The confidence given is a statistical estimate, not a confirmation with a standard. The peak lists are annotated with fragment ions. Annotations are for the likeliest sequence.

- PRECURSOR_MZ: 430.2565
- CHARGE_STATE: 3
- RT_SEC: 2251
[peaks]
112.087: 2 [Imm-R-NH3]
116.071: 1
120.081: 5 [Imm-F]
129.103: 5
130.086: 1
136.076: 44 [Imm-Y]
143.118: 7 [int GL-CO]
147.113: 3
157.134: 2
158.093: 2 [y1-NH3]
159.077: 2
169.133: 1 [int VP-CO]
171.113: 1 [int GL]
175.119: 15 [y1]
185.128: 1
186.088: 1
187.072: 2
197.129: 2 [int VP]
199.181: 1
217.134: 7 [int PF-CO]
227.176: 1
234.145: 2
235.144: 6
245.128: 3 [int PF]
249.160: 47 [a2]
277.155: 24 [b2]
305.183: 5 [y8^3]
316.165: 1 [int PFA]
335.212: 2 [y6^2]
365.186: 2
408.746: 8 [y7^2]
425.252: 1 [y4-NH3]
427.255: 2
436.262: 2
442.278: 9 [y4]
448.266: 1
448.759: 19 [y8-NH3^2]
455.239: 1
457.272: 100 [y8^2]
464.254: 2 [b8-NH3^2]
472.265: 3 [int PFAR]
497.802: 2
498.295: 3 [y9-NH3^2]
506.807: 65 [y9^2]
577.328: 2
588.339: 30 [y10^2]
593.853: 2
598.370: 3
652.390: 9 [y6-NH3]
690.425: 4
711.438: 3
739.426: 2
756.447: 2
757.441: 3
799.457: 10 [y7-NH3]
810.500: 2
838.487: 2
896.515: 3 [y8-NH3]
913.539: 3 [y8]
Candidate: LYVPFARPGLR
Conf.: 99%
Other contenders: none
Molecular formula: C62H97N17O13
Precursor mass error: +1.9 ppm
Matched intensity: 87%
Bonds covered: 7 of 10
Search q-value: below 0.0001

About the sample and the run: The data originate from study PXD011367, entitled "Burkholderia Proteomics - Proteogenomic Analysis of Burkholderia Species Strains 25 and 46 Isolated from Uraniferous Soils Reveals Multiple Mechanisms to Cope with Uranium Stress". Taxon: Burkholderia sp. H5.7(2011). The sample: strain: SRS-46; genome: SAMN08567954; material: cells; treatment: untreated (no uranium); dose: 0 µM uranium; time: 1 day; medium: 4 M medium with 0.04% yeast extract. Proteolysis: trypsin. Acquired on Q Exactive.